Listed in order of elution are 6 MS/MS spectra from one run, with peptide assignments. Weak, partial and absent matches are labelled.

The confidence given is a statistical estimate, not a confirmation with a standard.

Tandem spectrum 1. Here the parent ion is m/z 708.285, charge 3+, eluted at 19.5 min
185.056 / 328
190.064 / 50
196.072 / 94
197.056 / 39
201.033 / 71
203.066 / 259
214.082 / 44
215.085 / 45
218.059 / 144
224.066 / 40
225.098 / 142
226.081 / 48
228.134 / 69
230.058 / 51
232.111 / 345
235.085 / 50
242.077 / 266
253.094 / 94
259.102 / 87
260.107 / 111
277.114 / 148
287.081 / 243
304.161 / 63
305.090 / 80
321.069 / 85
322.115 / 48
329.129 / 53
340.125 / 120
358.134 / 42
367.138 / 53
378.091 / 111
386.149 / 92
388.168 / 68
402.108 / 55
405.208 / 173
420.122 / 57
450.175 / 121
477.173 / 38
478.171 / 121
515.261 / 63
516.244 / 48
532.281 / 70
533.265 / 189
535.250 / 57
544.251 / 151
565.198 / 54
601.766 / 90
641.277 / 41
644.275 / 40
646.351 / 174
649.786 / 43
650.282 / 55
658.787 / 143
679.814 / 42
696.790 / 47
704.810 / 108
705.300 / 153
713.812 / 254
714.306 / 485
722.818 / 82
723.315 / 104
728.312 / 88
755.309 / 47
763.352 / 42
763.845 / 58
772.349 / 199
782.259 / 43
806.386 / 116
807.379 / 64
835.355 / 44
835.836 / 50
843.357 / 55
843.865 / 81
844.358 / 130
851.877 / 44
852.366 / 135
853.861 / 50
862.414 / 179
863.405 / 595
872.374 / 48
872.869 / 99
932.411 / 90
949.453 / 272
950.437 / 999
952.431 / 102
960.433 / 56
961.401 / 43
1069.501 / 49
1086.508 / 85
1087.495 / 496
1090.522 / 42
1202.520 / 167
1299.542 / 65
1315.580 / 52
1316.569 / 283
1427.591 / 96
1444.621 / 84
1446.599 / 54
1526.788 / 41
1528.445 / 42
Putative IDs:
1. DSGC[+57.0215]C[+57.0215]VQNDHSGC[+57.0215]IQTQ[+0.9840]R	98%
Share of listed intensity explained: 71%
Organism: Homo sapiens
Neutral mass: 2121.833 Da
Identified fragments: y2+ at 304.161, y3+ at 405.208, y4+ at 533.265, y5+ at 646.351, y6+ at 806.386, y7+ at 863.405, y8+ at 950.437, y9+ at 1087.495, y9++ at 544.251, y10+ at 1202.520, y10++ at 601.766, y11+ at 1316.569, y11++ at 658.787, y12+ at 1444.621, y12++ at 722.818, y13++ at 772.349, y14++ at 852.366, b2+ at 203.066, b4+ at 420.122, y4-H2O+ at 515.261, y4-NH3+ at 516.244, y9-H2O++ at 535.250, y11-NH3+ at 1299.542, y11-H2O++ at 649.786, y11-NH3++ at 650.282, y12-NH3+ at 1427.591, y12-H2O++ at 713.812, y12-NH3++ at 714.306, y13-H2O++ at 763.352, y13-NH3++ at 763.845, y14-H2O++ at 843.357, b2-H2O+ at 185.056, b3-H2O+ at 242.077, b4-H2O+ at 402.108, int. GC[+57.0215]-CO at 190.064, int. GC[+57.0215] at 218.059, int. HS at 225.098, int. VQ at 228.134, int. C[+57.0215]V-CO at 232.111, int. DH at 253.094, int. C[+57.0215]V at 260.107, int. SGC[+57.0215]-H2O at 287.081, int. SGC[+57.0215] at 305.090, int. C[+57.0215]C[+57.0215] at 321.069, int. DHS-H2O at 322.115, int. DHS at 340.125, int. QND at 358.134, int. NDH at 367.138, int. GC[+57.0215]C[+57.0215] at 378.091, int. C[+57.0215]VQ at 388.168, y12++ isotope at 723.315, y14-H2O++ isotope at 843.865

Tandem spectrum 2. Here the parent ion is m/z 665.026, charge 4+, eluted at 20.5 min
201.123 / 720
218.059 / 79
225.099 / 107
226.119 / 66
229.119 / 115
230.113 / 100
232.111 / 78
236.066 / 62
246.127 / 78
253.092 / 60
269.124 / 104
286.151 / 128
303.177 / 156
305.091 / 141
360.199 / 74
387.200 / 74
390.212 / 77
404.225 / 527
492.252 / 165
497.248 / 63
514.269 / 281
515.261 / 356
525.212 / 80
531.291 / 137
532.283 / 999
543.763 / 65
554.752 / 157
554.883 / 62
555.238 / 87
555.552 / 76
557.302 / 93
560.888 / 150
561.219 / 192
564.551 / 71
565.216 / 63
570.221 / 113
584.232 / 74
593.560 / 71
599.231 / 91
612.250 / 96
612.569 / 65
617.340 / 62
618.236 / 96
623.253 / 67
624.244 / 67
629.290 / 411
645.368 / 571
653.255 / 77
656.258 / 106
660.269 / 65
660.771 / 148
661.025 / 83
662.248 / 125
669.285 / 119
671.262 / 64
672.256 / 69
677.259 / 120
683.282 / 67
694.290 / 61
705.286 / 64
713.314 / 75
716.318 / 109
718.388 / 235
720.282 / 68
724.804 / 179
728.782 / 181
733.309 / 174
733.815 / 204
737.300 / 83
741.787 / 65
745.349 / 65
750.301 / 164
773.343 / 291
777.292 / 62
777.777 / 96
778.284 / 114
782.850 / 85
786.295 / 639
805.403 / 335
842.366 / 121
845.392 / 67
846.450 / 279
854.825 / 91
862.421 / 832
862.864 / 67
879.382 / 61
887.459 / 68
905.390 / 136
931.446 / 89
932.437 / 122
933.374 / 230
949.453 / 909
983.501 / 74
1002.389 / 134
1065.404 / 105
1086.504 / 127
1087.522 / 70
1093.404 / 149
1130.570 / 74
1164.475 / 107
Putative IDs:
1. DLERDSGC[+57.0215]C[+57.0215]VQNDHSGC[+57.0215]IQTQR plus a sodium ion in place of a proton (+21.982 Da), site not determined	90%
Organism: Homo sapiens
Neutral mass: 2656.075 Da
Identified fragments: y2+ at 303.177, y3+ at 404.225, y4+ at 532.283, y5+ at 645.368, y6+ at 805.403, y7+ at 862.421, y8+ at 949.453, y9+ at 1086.504, y9++ at 543.763, y11++ at 669.285, y12++ at 733.309, y13++ at 782.850, y14++ at 862.864, b2+ at 229.119, b5+ at 629.290, b6+ at 716.318, b7+ at 773.343, b8+ at 933.374, b9+ at 1093.404, b11++ at 660.771, b13++ at 786.295, b14++ at 854.825, b14+++ at 570.221, b15+++ at 599.231, b16+++ at 618.236, y2-NH3+ at 286.151, y3-NH3+ at 387.200, y4-NH3+ at 515.261, y7-NH3+ at 845.392, y8-H2O+ at 931.446, y12-NH3++ at 724.804, b13-H2O++ at 777.292, b13-NH3++ at 777.777, a2+ at 201.123, a7+ at 745.349, a9+ at 1065.404, int. GC[+57.0215] at 218.059, int. HS at 225.099, int. QT at 230.113, int. SGC[+57.0215] at 305.091, y12++ isotope at 733.815, b13-NH3++ isotope at 778.284

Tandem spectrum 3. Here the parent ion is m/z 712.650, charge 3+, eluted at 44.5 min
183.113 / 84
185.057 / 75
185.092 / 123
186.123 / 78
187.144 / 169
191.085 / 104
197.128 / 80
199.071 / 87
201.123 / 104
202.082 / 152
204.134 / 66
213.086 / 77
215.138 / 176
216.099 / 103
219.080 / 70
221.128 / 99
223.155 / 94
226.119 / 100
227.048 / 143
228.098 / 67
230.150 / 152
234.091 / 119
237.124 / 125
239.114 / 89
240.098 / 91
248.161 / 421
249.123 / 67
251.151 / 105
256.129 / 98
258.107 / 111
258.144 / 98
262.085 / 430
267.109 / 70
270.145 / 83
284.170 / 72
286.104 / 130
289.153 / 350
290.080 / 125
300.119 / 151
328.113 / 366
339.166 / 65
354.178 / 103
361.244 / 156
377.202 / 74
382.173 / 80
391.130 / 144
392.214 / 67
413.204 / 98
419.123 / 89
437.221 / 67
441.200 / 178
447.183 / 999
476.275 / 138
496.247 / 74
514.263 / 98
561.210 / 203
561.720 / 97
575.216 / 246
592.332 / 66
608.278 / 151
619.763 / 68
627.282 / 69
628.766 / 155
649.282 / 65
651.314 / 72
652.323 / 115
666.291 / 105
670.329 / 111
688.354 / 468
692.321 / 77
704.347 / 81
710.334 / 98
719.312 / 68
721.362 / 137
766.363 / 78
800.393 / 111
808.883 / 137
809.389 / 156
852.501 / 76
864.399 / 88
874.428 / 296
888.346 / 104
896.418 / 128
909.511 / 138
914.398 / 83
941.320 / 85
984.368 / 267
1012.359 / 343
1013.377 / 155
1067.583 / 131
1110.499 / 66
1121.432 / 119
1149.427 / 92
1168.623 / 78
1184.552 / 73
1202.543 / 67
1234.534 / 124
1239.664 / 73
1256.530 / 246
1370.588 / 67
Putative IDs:
1. TC[+57.0215]EEPASSGAHIWPDDITK and a sodium ion in place of a proton (+21.982 Da), position not fixed by the fragments	90%
Organism: Homo sapiens
Neutral mass: 2134.928 Da
Identified fragments: y2+ at 248.161, y3+ at 361.244, y4+ at 476.275, y6+ at 688.354, y7+ at 874.428, y12++ at 670.329, b2+ at 262.085, b3+ at 391.130, b9+ at 941.320, b10+ at 1012.359, b11+ at 1149.427, b11++ at 575.216, b16++ at 888.346, y2-H2O+ at 230.150, y16-H2O++ at 864.399, a2+ at 234.091, a10+ at 984.368, a11+ at 1121.432, int. SGA at 216.099, int. PAS at 256.129, int. PDD at 328.113, int. PDDI at 441.200

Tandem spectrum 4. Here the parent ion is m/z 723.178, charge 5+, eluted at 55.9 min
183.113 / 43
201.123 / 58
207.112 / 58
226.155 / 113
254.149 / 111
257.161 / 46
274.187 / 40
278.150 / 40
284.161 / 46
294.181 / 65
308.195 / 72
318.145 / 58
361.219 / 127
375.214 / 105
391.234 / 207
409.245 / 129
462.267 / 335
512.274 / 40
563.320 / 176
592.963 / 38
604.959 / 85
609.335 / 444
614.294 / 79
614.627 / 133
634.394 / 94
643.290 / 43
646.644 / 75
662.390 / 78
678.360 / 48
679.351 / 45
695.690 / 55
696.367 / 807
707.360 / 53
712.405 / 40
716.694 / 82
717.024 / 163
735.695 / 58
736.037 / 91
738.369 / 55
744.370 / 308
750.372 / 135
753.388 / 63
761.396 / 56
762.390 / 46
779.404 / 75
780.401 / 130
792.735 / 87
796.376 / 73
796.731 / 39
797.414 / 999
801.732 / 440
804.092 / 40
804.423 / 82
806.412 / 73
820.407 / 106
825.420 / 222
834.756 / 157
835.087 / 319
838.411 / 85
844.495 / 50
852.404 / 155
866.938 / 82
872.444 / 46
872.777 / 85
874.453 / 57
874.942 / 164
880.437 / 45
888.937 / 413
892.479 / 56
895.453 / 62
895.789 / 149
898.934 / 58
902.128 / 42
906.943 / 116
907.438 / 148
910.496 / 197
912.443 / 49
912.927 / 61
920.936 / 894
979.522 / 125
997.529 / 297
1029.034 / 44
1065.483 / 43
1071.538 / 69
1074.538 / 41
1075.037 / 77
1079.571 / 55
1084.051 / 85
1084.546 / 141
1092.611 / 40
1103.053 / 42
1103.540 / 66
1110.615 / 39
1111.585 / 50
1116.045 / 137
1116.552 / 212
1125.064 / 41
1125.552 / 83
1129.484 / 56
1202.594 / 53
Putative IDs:
1. AFRHPEEM[+15.9949]DRPHAPHPPLTP[+15.9949]GVLSLTSFTSVR	35%
Neutral mass: 3610.854 Da
Identified fragments: y2+ at 274.187, y3+ at 361.219, y4+ at 462.267, y6+ at 696.367, y7+ at 797.414, y8+ at 910.496, y9+ at 997.529, y10+ at 1110.615, b3+ at 375.214, b4+ at 512.274, b5+ at 609.335, b6+ at 738.369, b9+ at 1129.484, b10++ at 643.290, b15++ at 912.927, b21+++ at 801.732, b22+++ at 834.756, b23+++ at 872.444, b29+++ at 1084.546, y2-NH3+ at 257.161, y6-H2O+ at 678.360, y6-NH3+ at 679.351, y7-H2O+ at 779.404, y7-NH3+ at 780.401, y8-H2O+ at 892.479, y9-H2O+ at 979.522, y10-H2O+ at 1092.611, int. PPL at 308.195, int. PPLT at 409.245, b22+++ isotope at 835.087, b23+++ isotope at 872.777

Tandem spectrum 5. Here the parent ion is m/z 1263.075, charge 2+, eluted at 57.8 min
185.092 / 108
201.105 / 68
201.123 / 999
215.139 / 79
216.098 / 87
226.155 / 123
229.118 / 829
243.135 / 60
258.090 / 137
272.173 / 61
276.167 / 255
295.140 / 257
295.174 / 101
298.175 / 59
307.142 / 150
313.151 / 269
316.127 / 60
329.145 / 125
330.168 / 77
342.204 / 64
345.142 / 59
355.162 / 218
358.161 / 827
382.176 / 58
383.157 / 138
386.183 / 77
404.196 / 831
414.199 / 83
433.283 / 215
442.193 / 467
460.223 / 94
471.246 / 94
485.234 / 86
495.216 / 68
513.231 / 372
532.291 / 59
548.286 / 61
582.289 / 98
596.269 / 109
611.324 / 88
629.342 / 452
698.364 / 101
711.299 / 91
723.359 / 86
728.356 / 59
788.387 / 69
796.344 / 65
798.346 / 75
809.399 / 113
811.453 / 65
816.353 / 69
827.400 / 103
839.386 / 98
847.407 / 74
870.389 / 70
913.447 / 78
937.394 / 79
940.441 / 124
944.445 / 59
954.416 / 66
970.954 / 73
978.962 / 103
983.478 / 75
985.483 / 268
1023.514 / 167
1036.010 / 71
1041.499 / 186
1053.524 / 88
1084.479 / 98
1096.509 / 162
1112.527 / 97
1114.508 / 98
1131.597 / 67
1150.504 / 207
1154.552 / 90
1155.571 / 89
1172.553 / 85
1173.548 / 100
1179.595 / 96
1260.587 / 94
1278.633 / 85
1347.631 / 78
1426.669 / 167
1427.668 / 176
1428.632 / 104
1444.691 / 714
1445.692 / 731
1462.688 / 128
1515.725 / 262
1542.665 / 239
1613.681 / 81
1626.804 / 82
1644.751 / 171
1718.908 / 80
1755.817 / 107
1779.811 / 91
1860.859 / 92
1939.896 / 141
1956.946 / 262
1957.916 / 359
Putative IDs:
1. DLELPSQEAPSFQGTES[+79.9663]PKPC[+57.0215]K	99%
Share of listed intensity explained: 59%
Organism: Homo sapiens
Neutral mass: 2524.135 Da
Identified fragments: y2+ at 307.142, y3+ at 404.196, y4+ at 532.291, y5+ at 629.342, y6+ at 796.344, y13+ at 1542.665, y19++ at 1084.479, b2+ at 229.118, b3+ at 358.161, b4+ at 471.246, b9+ at 983.478, y3-H2O+ at 386.183, y6-H3PO4+ at 698.364, y7-H3PO4+ at 827.400, y9-H3PO4+ at 985.483, y12-H3PO4+ at 1347.631, y13-H3PO4+ at 1444.691, y14-H3PO4+ at 1515.725, y14-H2O++ at 798.346, y15-H3PO4+ at 1644.751, y18-H3PO4++ at 978.962, a2+ at 201.123, a3+ at 330.168, int. PS at 185.092, int. LE-CO at 215.139, int. SQ at 216.098, int. PK at 226.155, int. LE at 243.135, int. PC[+57.0215] at 258.090, int. PSQ-H2O at 295.140, int. LPS at 298.175, int. PSQ at 313.151, int. QEA at 329.145, int. SQE at 345.142, int. PSQE at 442.193, int. PSQEA at 513.231, y13-H3PO4+ isotope at 1445.692

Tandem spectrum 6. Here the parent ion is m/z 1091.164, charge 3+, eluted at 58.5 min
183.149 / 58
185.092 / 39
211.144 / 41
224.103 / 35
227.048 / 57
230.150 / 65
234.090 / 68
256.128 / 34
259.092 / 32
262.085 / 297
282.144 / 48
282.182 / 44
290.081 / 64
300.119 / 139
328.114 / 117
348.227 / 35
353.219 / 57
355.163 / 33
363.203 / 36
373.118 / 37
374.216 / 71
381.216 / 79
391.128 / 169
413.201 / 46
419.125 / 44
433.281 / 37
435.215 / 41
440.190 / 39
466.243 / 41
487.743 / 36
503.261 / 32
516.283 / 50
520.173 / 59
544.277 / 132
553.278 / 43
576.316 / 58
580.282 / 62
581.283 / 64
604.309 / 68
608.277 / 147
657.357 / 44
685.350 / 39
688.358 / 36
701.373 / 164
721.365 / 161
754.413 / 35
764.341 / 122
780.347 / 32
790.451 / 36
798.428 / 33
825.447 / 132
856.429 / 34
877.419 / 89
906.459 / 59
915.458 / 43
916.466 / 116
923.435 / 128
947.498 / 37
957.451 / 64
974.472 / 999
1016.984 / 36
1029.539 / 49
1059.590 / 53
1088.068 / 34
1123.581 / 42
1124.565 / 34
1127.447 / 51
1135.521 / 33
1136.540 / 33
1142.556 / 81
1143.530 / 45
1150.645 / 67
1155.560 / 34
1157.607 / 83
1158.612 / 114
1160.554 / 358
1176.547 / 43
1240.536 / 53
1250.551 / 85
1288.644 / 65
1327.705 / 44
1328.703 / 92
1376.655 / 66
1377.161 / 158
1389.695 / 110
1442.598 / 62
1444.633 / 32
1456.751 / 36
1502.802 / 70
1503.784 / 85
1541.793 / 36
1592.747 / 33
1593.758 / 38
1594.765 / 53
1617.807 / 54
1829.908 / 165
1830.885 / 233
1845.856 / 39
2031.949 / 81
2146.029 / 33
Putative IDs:
1. TC[+57.0215]EEPASSGAHIW[+15.9949]PDDITKWPIC[+57.0215]TEQAR	75%
Neutral mass: 3270.470 Da
Identified fragments: y3+ at 374.216, y4+ at 503.261, y5+ at 604.309, y6+ at 764.341, y7+ at 877.419, y8+ at 974.472, y8++ at 487.743, y9+ at 1160.554, y10+ at 1288.644, y11+ at 1389.695, y12+ at 1502.802, y13+ at 1617.807, y15+ at 1829.908, y15++ at 915.458, y16+ at 2031.949, y24++ at 1376.655, b2+ at 262.085, b3+ at 391.128, b4+ at 520.173, b11+ at 1127.447, b12+ at 1240.536, b13+ at 1442.598, y8-NH3+ at 957.451, y9-H2O+ at 1142.556, y9-NH3+ at 1143.530, b3-H2O+ at 373.118, a2+ at 234.090, int. PI-CO at 183.149, int. PI at 211.144, int. TK at 230.150, int. PAS at 256.128, int. EE at 259.092, int. C[+57.0215]E at 290.081, int. PDD at 328.114, int. C[+57.0215]EE at 419.125, y24++ isotope at 1377.161

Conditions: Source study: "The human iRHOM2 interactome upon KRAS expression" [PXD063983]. The sample is from Homo sapiens. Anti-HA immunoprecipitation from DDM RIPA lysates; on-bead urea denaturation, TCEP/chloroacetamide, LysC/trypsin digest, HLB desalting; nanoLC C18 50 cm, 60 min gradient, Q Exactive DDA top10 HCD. Conditions of this sample: material: cells (anti-HA immunoprecipitate); genotype: HA-iRhom2 wild type; treatment: KRAS G12V expression; medium: DMEM high glucose with 10% FBS; extract: anti-HA pull-down, on-bead tryptic digest. Cleavage enzyme: trypsin. MS2 spectra: HCD, acquired on Q Exactive.